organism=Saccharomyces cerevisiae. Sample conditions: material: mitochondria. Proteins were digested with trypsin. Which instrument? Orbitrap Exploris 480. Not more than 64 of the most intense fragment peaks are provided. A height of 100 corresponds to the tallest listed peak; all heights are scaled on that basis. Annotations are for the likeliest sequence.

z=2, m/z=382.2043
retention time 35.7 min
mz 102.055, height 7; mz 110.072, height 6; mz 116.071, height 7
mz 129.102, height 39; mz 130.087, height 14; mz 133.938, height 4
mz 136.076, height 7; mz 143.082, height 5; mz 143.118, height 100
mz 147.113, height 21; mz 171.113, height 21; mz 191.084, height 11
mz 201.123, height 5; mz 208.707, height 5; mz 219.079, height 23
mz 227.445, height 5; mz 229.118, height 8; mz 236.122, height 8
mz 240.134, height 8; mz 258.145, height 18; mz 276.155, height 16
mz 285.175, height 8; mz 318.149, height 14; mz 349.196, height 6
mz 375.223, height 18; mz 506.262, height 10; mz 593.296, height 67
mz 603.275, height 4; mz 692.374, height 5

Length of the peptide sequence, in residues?
7 residues in total.

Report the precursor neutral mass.
762.394 Da. Working: subtract the proton mass 1.00728 from the m/z, then multiply by 2.

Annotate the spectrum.
Imm-E = 102.055; y1-H2O+ = 129.102; y1-NH3+ = 130.087; a2+ = 143.118; y1+ = 147.113; b2+ = 171.113; internal-SM-CO = 191.084; internal-VE-CO = 201.123; internal-SM = 219.079; internal-VE = 229.118; b3-H2O+ = 240.134; b3+ = 258.145; y2+ = 276.155; internal-VSM = 318.149; y3+ = 375.223; y4+ = 506.262; y5+ = 593.296

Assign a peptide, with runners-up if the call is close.
AVSMVEK [high, 99%]

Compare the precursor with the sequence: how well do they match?
The error is -0.7 ppm relative to the theoretical m/z of 382.2046.

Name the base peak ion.
It is a2+ at m/z 143.118: the first 2 residues (AV), charge 1+, minus CO.